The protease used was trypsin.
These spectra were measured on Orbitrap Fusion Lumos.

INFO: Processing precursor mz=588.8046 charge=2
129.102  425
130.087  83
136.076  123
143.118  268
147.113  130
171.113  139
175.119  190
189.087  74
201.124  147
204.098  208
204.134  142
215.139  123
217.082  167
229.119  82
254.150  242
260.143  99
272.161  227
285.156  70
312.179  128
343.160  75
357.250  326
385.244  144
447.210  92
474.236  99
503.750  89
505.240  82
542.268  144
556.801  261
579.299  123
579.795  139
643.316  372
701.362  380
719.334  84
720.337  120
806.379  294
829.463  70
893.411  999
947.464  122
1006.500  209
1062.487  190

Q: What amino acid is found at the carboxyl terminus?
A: That is arginine (R).

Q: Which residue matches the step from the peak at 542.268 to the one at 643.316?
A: Subtraction gives 101.048, which matches the residue mass of threonine (T) (101.048).

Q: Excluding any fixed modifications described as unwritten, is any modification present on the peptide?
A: No modifications to list.

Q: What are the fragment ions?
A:
mz,ion
175.12,y1
312.18,y2
542.27,y4
643.32,y5
806.38,y6
893.41,y7
447.21,y7++
1006.50,y8
503.75,y8++
171.11,b2
143.12,a2
579.80,precursor-H2O++
201.12,internal IS
136.08,imm. Y

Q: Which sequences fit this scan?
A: GLISYTTEHR - secure

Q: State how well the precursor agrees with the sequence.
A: The m/z calculates to 588.8040, so the error is +1.0 ppm.

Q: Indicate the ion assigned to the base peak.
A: m/z: 893.411 | Ion: y7 | Description: the last 7 residues (SYTTEHR), charge 1+

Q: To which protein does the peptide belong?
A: FixG-related protein (VC_0036, Q9KVV3), residues 342 to 351.